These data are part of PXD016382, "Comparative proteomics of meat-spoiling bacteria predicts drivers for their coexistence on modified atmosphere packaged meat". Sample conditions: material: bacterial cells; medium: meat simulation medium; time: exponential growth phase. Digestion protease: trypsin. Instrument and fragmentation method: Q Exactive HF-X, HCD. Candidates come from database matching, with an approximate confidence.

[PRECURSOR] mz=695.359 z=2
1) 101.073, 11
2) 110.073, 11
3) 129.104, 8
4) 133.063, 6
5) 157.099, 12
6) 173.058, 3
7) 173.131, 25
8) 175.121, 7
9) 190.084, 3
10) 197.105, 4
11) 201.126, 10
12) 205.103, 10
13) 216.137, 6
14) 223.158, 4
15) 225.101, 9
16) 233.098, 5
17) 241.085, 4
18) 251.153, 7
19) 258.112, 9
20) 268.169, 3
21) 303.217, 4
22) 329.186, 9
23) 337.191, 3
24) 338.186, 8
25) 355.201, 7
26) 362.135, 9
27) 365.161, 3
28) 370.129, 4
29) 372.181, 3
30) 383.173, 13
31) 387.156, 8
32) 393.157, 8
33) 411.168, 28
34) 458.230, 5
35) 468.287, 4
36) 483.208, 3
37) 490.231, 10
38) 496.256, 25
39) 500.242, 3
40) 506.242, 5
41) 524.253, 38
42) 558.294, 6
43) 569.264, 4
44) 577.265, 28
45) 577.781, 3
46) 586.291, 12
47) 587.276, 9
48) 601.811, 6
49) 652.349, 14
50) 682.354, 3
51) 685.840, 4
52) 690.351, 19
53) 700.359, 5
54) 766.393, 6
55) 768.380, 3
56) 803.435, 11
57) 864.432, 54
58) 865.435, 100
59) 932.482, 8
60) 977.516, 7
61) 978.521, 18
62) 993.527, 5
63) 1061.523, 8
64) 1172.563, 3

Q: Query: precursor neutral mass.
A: 1388.703 Da, i.e. (m/z − 1.00728) × 2.

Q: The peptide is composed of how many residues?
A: Residue count: 13.

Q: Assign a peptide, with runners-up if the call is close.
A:
1. SIQEEIISKN(+0.98)GGN: 0.95

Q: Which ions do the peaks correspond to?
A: 101.07 is Imm-Q, 133.06 is y1, 173.06 is y2-NH3, 173.13 is a2, 190.08 is y2, 201.13 is b2, 329.19 is b3, 362.14 is y4, 372.18 is internal-EEI, 387.16 is internal-QEE, 458.23 is b4, 490.23 is y5, 500.24 is internal-IQEE, 569.26 is b5-H2O, 577.27 is y6, 586.29 is y11-H2O++, 587.28 is b5, 682.35 is b6-H2O, 690.35 is y7, 700.36 is b6, 803.44 is y8, 932.48 is y9, 1061.52 is y10, 1172.56 is y11-NH3

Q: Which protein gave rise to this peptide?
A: Elongation factor G (fusA, A0A2R7ZU98, Carnobacterium divergens), residues 681 to 693.

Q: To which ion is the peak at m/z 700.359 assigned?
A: mz=700.359; ion=b6; description=the first 6 residues (SIQEEI), charge 1+

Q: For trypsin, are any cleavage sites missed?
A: After K9; 1 in total.

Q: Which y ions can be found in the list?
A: y1, y2, y4, y5, y6, y7, y8, y9 and y10.